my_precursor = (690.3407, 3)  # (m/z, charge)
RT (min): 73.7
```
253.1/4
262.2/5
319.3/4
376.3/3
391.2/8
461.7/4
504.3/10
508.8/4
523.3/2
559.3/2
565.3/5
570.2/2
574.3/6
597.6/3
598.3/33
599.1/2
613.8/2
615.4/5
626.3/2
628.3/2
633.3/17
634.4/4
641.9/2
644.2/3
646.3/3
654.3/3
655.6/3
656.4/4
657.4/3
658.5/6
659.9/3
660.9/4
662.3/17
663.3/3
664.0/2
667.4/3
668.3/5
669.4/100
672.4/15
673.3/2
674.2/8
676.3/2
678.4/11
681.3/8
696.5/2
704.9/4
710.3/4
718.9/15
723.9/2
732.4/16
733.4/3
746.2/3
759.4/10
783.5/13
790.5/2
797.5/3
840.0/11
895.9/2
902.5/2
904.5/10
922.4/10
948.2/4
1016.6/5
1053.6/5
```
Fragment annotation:
| m/z | ion |
|---|---|
| 262.2 | y2 |
| 391.2 | y3 |
| 504.3 | y4 |
| 633.3 | y5 |
| 732.4 | y6 |
| 902.5 | y7 |
| 1016.6 | y8 |
| 508.8 | y8++ |
| 574.3 | y9++ |
| 559.3 | b3 |
| 759.4 | b5 |
| 922.4 | b6 |
| 1053.6 | b7 |
| 669.4 | b9++ |
| 718.9 | b10++ |
| 783.5 | b11++ |
| 840.0 | b12++ |
| 615.4 | y5-H2O |
| 904.5 | b13++ or b6-H2O |
| 634.4 | y5 isotope |
| 733.4 | y6 isotope |
Best hit: (tmt)-DVDEAYMNK(ac)VELESR
Confidence: 99%
Molecular formula: C85[13C]4H142N21[15N]O32S | Calculated mass: 2067.9986 Da | Precursor error: +0.8 ppm | Bonds covered: 10 of 14 | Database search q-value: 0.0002 | Species: Homo sapiens | Precursor neutral mass: 2068.000 Da | Residues whose order the peaks leave open: D1-D3, E4-A5, S14-R15

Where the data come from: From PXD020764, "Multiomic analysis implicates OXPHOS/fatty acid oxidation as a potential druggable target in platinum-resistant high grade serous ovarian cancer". The sample was taken from Homo sapiens. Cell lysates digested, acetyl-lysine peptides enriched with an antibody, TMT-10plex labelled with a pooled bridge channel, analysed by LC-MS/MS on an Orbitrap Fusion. The sample: material: cells; health: high grade serous ovarian cancer; extract: acetyl-lysine peptide enrichment (acetylome); multiplexed conditions: cell line pairs (platinum-sensitive and resistant), carboplatin 8 h, 24 h or vehicle, plus bridge channel. Digestion was done with trypsin. The fragmentation method was CID, and the measurements were made on Orbitrap Fusion. The fragment scans are low resolution (about ±0.5 m/z).